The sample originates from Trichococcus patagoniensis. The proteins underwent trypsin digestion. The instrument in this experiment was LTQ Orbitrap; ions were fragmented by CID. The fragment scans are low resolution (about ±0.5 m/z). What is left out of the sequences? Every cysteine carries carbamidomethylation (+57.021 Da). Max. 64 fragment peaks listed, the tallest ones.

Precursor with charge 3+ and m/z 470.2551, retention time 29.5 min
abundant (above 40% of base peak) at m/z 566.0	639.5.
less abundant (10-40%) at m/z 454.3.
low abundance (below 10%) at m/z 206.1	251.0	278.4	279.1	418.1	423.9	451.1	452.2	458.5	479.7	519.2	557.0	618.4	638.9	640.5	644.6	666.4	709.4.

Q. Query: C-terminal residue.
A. K, lysine.

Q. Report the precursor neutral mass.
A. Multiplying (m/z − 1.00728) by 3 gives a neutral mass of 1407.743 Da.

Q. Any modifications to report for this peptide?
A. The answer is no.

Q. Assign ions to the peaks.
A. y6 (618.4), y11++ (566.0), y12++ +F (639.5), b2 +MF (279.1), b4 +GD (451.1)

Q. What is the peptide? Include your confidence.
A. {"MFGDIVKVTPSSK": 0.99}

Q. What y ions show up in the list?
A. y6, y11 and y12.